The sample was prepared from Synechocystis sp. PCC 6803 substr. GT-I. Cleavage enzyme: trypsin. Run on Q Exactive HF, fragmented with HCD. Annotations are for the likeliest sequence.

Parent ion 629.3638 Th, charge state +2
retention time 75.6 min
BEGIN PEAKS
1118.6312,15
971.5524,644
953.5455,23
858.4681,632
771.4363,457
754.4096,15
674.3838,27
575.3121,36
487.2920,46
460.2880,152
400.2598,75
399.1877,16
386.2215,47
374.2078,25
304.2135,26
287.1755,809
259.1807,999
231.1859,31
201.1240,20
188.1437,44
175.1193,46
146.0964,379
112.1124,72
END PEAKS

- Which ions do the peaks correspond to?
  112.11 [a1], 175.12 [y1], 201.12 [int(IS)], 259.18 [a2], 287.18 [b2], 386.22 [y7++], 399.19 [int(SPVD)], 400.26 [b3], 460.29 [y4], 487.29 [b4], 575.31 [y5], 674.38 [y6], 754.41 [y7-NH3], 771.44 [y7], 858.47 [y8], 953.55 [y9-H2O], 971.55 [y9], 1118.63 [y10]

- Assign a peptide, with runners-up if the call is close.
  [+26.0157]-IFISPVDSVVR [fairly high]